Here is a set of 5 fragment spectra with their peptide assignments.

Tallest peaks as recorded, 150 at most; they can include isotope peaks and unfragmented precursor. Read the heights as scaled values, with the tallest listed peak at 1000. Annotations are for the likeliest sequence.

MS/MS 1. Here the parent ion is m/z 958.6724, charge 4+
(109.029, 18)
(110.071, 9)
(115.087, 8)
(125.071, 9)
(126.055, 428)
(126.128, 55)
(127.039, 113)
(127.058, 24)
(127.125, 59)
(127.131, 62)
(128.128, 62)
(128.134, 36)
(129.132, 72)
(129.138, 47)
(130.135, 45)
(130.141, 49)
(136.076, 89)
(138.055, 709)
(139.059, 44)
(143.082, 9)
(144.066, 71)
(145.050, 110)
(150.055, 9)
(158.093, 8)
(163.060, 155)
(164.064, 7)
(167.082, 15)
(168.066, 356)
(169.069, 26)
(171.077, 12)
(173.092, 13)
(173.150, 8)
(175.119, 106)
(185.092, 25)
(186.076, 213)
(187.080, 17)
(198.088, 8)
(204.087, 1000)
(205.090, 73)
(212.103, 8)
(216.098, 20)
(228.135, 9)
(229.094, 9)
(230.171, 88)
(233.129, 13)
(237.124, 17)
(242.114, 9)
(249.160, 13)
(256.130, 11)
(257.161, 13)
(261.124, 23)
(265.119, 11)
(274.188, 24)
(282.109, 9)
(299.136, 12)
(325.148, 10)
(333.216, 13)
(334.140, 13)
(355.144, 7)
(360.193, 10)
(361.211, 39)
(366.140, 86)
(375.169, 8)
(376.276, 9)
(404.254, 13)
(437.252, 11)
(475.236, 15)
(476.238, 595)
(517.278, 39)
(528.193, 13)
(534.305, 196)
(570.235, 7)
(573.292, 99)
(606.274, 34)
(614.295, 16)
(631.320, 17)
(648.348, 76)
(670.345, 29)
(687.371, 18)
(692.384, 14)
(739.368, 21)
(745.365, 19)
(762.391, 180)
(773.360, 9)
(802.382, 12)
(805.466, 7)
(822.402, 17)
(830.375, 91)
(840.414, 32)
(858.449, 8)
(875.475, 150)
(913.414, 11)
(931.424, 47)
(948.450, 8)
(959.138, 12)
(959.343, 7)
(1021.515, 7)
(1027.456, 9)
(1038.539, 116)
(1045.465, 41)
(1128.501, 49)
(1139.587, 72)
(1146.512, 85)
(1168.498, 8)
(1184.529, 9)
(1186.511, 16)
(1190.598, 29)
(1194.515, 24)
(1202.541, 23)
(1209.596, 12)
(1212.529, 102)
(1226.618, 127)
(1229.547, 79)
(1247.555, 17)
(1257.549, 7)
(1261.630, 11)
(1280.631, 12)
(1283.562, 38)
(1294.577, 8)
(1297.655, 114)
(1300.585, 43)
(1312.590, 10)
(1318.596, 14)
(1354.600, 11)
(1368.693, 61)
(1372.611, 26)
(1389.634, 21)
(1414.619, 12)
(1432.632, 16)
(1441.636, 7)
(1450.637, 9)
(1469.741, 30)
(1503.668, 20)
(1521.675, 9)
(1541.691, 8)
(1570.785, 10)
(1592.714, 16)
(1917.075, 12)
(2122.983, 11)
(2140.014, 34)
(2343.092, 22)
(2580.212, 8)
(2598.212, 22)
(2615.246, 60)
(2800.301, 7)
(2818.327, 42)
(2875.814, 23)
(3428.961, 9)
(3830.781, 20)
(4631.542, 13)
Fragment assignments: 175.119 = y1 +R, 274.188 = y2 +V, 437.252 = y3 +Y, 534.305 = y4 +P, 648.348 = y5 +N, 762.391 = y6 +N, 875.475 = y7 +L, 1038.539 = y8 +Y, 1139.587 = y9 +T, 1226.618 = y10 +S, 1297.655 = y11 +A, 1368.693 = y12 +A, 1469.741 = y13 +T, 2140.014 = y19, 361.211 = b1 +[TMT6plex]-M, 476.238 = b2 +D, 573.292 = b3 +P, 670.345 = b4 +P, 830.375 = b5 +C[Carbamidomethyl], 931.424 = b6 +T, 1045.465 = b7 +N, 1146.512 = b8 +T, 1247.555 = b9 +T, 1318.596 = b10 +A, 1389.634 = b11 +A, 257.161 = y2-17, 517.278 = y4-17, 631.320 = y5-17, 745.365 = y6-17, 1209.596 = y10-17, 1280.631 = y11-17, 2122.983 = y19-17, 913.414 = b6-18, 1128.501 = b8-18, 1229.547 = b9-18, 1300.585 = b10-18, 1372.611 = b11-17, 333.216 = a1, 802.382 = a5, 138.055 = oxonium HexNAc fragment, 144.066 = oxonium HexNAc fragment, 168.066 = oxonium HexNAc-2H2O, 186.076 = oxonium HexNAc-H2O, 204.087 = oxonium HexNAc, 366.140 = oxonium HexHexNAc, 528.193 = oxonium Hex2HexNAc, 2615.246 = Y0, 2818.327 = Y1, 115.087 = internal-AA-28, 143.082 = internal-AA, 173.092 = internal-TA, 198.088 = internal-TN-18, 212.103 = internal-NP, 216.098 = internal-TN, 228.135 = internal-LN, 229.094 = internal-NN, 233.129 = internal-PY-28, 237.124 = internal-TY-28, 261.124 = internal-PY, 265.119 = internal-TY, 355.144 = internal-PPC[Carbamidomethyl], 360.193 = internal-PYV, 375.169 = internal-NPY, 570.235 = internal-PPC[Carbamidomethyl]TN, 136.076 = Imm-Y, 230.171 = whole tag, 126.128 = reporter ion, 127.125 = reporter ion, 127.131 = reporter ion, 128.128 = reporter ion, 128.134 = reporter ion, 129.132 = reporter ion, 129.138 = reporter ion, 130.135 = reporter ion, 130.141 = reporter ion, 139.059 = oxonium HexNAc fragment M+1, 169.069 = oxonium HexNAc-2H2O M+1, 187.080 = oxonium HexNAc-H2O M+1, 205.090 = oxonium HexNAc M+1
Leading candidate: [TMT6plex]-MDPPC[Carbamidomethyl]TN[Glycan:HexNAc2Hex5]TTAASTYLNNPYVR (prob. 90%)

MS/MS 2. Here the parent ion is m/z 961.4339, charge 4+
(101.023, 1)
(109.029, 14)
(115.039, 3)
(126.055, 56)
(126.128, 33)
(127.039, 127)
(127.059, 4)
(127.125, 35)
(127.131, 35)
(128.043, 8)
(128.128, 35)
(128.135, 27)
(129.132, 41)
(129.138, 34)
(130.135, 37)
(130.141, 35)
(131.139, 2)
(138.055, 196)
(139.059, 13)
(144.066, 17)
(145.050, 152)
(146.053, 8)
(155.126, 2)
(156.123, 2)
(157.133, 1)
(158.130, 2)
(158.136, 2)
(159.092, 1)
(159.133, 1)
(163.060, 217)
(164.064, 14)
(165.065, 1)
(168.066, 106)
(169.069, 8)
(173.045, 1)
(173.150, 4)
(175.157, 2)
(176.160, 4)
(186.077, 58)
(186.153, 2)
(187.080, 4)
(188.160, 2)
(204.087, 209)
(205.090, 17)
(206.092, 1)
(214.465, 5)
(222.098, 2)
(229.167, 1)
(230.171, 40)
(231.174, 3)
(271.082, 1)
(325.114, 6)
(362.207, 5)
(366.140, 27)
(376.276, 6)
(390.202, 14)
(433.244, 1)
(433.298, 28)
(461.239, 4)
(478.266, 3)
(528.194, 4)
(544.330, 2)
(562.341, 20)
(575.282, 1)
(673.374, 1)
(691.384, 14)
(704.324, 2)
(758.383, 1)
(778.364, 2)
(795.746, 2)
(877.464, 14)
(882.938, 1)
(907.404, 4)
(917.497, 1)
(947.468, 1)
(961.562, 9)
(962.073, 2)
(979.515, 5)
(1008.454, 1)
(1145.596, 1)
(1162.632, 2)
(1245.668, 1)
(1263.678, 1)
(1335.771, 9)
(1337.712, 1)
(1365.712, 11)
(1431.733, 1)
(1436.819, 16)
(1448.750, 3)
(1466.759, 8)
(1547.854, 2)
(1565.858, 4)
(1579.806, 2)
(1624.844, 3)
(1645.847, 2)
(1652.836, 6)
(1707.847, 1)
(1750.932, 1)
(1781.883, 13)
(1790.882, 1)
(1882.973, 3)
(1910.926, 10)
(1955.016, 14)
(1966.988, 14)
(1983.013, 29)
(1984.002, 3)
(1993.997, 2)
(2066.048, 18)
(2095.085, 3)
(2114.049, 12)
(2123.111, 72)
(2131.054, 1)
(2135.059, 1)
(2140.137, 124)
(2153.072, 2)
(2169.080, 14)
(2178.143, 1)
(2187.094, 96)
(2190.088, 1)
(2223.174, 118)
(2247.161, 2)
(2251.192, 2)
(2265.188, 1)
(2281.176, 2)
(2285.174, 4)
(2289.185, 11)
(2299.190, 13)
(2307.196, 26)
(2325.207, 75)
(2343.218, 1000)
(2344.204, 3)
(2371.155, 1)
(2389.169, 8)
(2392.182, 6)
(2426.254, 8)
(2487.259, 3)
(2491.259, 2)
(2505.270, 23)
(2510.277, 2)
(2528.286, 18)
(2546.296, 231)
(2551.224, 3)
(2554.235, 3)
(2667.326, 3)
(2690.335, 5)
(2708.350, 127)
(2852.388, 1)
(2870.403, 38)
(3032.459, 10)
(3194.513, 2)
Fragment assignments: 433.298 = y2 +GK[TMT6plex], 562.341 = y3 +E, 691.384 = y4 +E, 877.464 = y5 +W, 1436.819 = y8 +TK[TMT6plex]T, 390.202 = b1 +[TMT6plex]-C[Carbamidomethyl], 544.330 = y3-18, 673.374 = y4-18, 138.055 = oxonium HexNAc fragment, 144.066 = oxonium HexNAc fragment, 168.066 = oxonium HexNAc-2H2O, 186.077 = oxonium HexNAc-H2O, 204.087 = oxonium HexNAc, 366.140 = oxonium HexHexNAc, 2140.137 = Y0, 2343.218 = Y1, 2546.296 = Y2, 2708.350 = Y3, 2870.403 = Y4, 230.171 = whole tag, 126.128 = reporter ion, 127.125 = reporter ion, 127.131 = reporter ion, 128.128 = reporter ion, 128.135 = reporter ion, 129.132 = reporter ion, 129.138 = reporter ion, 130.135 = reporter ion, 130.141 = reporter ion, 131.139 = reporter ion, 139.059 = oxonium HexNAc fragment M+1, 169.069 = oxonium HexNAc-2H2O M+1, 187.080 = oxonium HexNAc-H2O M+1, 205.090 = oxonium HexNAc M+1, 206.092 = oxonium HexNAc M+2, 231.174 = whole tag M+1, 2344.204 = Y1 M+1
Leading candidate: [TMT6plex]-C[Carbamidomethyl]AN[Glycan:HexNAc2Hex8]ETK[TMT6plex]TWEEGK[TMT6plex] (prob. 90%)

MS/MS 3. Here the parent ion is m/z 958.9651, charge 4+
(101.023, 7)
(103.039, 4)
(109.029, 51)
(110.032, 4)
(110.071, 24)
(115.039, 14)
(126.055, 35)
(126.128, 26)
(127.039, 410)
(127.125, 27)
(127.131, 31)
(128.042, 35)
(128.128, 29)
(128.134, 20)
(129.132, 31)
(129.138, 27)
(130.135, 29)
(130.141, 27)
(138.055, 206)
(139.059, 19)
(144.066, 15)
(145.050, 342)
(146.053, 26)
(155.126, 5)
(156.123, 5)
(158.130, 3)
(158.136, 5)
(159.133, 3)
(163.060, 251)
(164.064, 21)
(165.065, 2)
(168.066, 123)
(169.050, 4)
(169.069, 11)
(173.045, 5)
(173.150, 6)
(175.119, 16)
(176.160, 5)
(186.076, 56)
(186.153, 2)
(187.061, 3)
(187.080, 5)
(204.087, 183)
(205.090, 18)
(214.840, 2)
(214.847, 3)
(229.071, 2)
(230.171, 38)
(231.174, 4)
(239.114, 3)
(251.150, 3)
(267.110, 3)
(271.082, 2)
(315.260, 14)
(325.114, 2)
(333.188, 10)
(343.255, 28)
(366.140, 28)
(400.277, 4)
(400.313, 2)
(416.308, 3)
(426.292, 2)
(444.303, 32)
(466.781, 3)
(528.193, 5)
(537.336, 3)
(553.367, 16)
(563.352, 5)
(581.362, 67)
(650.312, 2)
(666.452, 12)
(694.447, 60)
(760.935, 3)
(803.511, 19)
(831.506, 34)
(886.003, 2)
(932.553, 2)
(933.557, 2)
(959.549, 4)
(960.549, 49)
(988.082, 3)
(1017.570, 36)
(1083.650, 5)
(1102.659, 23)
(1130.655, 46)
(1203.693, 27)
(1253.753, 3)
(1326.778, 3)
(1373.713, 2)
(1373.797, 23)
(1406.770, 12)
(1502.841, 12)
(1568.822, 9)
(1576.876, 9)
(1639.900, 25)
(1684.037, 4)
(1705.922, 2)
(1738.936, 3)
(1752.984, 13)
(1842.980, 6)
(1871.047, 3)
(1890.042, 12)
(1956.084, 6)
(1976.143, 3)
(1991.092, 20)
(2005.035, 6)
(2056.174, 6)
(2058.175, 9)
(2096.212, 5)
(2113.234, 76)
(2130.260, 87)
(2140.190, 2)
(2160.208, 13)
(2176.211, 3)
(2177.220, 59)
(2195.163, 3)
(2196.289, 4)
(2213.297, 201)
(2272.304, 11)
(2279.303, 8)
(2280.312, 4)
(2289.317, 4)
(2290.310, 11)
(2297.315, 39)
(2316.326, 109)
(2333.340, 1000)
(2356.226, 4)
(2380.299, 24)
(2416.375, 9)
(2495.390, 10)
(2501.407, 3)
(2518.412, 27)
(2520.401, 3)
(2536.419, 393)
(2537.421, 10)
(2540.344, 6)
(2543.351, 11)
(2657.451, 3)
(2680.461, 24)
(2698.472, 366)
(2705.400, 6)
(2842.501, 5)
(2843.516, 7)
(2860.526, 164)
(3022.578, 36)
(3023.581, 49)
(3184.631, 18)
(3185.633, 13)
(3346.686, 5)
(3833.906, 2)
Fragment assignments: 175.119 = y1 +R, 343.255 = b1 +[TMT6plex]-L, 444.303 = b2 +T, 581.362 = b3 +H, 694.447 = b4 +L, 831.506 = b5 +H, 1017.570 = b7 +EG, 1130.655 = b8 +L, 315.260 = a1, 553.367 = a3, 666.452 = a4, 803.511 = a5, 1102.659 = a8, 138.055 = oxonium HexNAc fragment, 144.066 = oxonium HexNAc fragment, 168.066 = oxonium HexNAc-2H2O, 186.076 = oxonium HexNAc-H2O, 204.087 = oxonium HexNAc, 366.140 = oxonium HexHexNAc, 2130.260 = Y0, 2333.340 = Y1, 2536.419 = Y2, 2698.472 = Y3, 2860.526 = Y4, 3022.578 = Y5, 239.114 = internal-TH, 251.150 = internal-HL, 267.110 = internal-HE, 110.071 = Imm-H, 230.171 = whole tag, 126.128 = reporter ion, 127.125 = reporter ion, 127.131 = reporter ion, 128.128 = reporter ion, 128.134 = reporter ion, 129.132 = reporter ion, 129.138 = reporter ion, 130.135 = reporter ion, 130.141 = reporter ion, 139.059 = oxonium HexNAc fragment M+1, 169.069 = oxonium HexNAc-2H2O M+1, 187.080 = oxonium HexNAc-H2O M+1, 205.090 = oxonium HexNAc M+1, 231.174 = whole tag M+1, 2537.421 = Y2 M+1, 3023.581 = Y5 M+1
Leading candidate: [TMT6plex]-LTHLHEGLPVK[TMT6plex]N[Glycan:HexNAc2Hex8]GTR (prob. 90%)

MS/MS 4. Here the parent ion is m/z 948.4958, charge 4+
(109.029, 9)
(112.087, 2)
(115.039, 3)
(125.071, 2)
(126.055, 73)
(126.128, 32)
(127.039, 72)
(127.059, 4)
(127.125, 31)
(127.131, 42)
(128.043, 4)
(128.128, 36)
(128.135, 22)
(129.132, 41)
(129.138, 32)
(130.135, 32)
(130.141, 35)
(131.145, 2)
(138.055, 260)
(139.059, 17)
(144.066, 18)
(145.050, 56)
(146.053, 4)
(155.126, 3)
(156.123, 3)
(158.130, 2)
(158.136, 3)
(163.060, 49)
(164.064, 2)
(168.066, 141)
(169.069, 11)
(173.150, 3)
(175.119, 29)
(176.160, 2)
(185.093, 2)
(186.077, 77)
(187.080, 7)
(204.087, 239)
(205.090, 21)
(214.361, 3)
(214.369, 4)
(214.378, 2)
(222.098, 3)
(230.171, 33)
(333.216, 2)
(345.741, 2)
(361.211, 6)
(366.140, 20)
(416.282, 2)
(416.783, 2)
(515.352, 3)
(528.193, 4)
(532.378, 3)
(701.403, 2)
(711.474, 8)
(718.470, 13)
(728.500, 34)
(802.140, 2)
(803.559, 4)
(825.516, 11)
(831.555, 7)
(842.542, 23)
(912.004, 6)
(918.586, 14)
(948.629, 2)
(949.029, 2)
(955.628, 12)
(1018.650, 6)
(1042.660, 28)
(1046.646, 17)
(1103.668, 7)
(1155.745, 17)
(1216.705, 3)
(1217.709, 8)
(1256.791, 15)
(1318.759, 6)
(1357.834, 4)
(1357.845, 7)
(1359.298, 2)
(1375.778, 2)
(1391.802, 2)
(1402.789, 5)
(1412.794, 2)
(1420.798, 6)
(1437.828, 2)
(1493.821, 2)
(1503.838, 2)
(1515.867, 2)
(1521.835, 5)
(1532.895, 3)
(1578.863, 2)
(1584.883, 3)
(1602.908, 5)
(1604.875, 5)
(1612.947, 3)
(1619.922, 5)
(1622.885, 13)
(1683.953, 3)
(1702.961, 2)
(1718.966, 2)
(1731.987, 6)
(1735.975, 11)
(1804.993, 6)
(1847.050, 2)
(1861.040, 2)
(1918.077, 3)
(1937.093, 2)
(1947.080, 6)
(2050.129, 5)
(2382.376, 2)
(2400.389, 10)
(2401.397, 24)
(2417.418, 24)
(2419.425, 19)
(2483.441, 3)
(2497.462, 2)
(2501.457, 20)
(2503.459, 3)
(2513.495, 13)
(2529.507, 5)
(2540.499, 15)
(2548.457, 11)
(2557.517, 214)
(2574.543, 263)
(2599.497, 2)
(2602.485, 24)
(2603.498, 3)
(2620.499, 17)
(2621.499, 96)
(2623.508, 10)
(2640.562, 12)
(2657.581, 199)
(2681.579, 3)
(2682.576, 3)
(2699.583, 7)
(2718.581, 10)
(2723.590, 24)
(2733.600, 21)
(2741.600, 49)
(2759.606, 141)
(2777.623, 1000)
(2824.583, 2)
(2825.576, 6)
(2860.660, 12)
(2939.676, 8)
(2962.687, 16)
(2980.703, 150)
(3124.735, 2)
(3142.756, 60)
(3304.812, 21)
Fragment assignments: 175.119 = y1 +R, 728.500 = y4 +PVK[TMT6plex], 842.542 = y5 +N, 955.628 = y6 +I, 1042.660 = y7 +S, 1155.745 = y8 +L, 1256.791 = y9 +T, 718.470 = b2 +[TMT6plex]-MK[TMT6plex], 918.586 = b4 +LS, 1046.646 = b5 +Q, 825.516 = y5-17, 1018.650 = a5, 138.055 = oxonium HexNAc fragment, 144.066 = oxonium HexNAc fragment, 168.066 = oxonium HexNAc-2H2O, 186.077 = oxonium HexNAc-H2O, 204.087 = oxonium HexNAc, 366.140 = oxonium HexHexNAc, 2574.543 = Y0, 2777.623 = Y1, 2980.703 = Y2, 3142.756 = Y3, 3304.812 = Y4, 112.087 = Imm-R-17, 230.171 = whole tag, 126.128 = reporter ion, 127.125 = reporter ion, 127.131 = reporter ion, 128.128 = reporter ion, 128.135 = reporter ion, 129.132 = reporter ion, 129.138 = reporter ion, 130.135 = reporter ion, 130.141 = reporter ion, 131.145 = reporter ion, 139.059 = oxonium HexNAc fragment M+1, 169.069 = oxonium HexNAc-2H2O M+1, 187.080 = oxonium HexNAc-H2O M+1, 205.090 = oxonium HexNAc M+1
Leading candidate: [TMT6plex]-MK[TMT6plex]LSQGN[Glycan:HexNAc2Hex5]TTLSINPVK[TMT6plex]R (prob. 90%)

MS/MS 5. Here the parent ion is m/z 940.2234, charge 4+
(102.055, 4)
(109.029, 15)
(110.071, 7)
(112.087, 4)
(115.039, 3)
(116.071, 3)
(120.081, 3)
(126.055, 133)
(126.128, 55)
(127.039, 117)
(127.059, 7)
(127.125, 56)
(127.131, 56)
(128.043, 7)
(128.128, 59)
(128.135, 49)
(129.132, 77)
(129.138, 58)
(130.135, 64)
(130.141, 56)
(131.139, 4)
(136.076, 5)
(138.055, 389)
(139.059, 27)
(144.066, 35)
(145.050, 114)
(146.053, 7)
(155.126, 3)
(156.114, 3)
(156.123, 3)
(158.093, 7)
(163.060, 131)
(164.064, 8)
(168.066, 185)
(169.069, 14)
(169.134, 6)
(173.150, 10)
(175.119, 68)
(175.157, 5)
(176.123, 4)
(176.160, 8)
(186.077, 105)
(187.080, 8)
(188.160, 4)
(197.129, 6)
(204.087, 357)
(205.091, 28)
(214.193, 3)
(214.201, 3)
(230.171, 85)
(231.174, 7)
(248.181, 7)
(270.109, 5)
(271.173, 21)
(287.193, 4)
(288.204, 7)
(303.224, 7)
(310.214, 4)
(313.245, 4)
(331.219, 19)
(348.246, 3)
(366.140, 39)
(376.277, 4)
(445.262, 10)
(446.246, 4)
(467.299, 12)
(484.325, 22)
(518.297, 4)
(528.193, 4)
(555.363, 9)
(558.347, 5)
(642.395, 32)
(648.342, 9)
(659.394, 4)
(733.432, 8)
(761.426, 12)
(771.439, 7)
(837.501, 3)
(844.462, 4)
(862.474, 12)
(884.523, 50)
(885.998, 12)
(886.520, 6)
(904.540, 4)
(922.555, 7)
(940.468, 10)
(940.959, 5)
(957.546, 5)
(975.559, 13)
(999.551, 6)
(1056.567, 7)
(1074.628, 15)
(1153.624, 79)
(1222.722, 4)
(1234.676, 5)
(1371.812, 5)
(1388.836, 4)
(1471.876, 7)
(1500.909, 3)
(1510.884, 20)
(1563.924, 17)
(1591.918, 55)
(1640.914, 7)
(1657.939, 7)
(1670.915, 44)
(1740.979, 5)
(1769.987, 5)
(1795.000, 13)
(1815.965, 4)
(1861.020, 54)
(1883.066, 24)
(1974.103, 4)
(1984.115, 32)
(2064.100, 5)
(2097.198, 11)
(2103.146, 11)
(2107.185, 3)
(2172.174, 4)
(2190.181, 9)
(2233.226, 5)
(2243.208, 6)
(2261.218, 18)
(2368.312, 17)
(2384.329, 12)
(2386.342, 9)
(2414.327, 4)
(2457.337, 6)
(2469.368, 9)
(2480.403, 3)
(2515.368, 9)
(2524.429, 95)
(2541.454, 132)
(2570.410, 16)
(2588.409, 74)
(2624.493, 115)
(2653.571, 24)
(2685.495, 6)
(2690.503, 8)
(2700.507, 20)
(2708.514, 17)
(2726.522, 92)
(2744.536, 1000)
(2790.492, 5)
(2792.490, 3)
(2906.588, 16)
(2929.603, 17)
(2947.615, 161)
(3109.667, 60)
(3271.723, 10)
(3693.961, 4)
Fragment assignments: 175.119 = y1 +R, 484.325 = y4 +PVL, 642.395 = y6 +SA, 884.523 = y8 +LE, 1153.624 = y11 +PGD, 1510.884 = y12 +K[TMT6plex], 1670.915 = y13 +C[Carbamidomethyl], 1883.066 = y15 +LV, 1984.115 = y16 +T, 2097.198 = y17 +I, 331.219 = b1 +[TMT6plex]-T, 467.299 = y4-17, 138.055 = oxonium HexNAc fragment, 144.066 = oxonium HexNAc fragment, 168.066 = oxonium HexNAc-2H2O, 186.077 = oxonium HexNAc-H2O, 204.087 = oxonium HexNAc, 366.140 = oxonium HexHexNAc, 2541.454 = Y0, 2744.536 = Y1, 2947.615 = Y2, 3109.667 = Y3, 3271.723 = Y4, 169.134 = internal-PV-28, 197.129 = internal-PV, 270.109 = internal-PGD, 310.214 = internal-PVL, 518.297 = internal-C[Carbamidomethyl]K[TMT6plex], 102.055 = Imm-E, 112.087 = Imm-R-17, 230.171 = whole tag, 126.128 = reporter ion, 127.125 = reporter ion, 127.131 = reporter ion, 128.128 = reporter ion, 128.135 = reporter ion, 129.132 = reporter ion, 129.138 = reporter ion, 130.135 = reporter ion, 130.141 = reporter ion, 131.139 = reporter ion, 139.059 = oxonium HexNAc fragment M+1, 169.069 = oxonium HexNAc-2H2O M+1, 176.123 = y1 M+1, 187.080 = oxonium HexNAc-H2O M+1, 205.091 = oxonium HexNAc M+1, 231.174 = whole tag M+1
Leading candidate: [TMT6plex]-TN[Glycan:HexNAc2Hex5]ITLVC[Carbamidomethyl]K[TMT6plex]PGDLESAPVLR (prob. 90%)

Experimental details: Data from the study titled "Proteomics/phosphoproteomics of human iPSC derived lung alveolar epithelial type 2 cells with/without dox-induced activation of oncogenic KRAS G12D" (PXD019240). Sample source (organism): Homo sapiens. Digest: trypsin. The spectra were recorded on Q Exactive HF-X. The peak lists were processed by MaxQuant, which moves fragments of known charge to their 1+ m/z.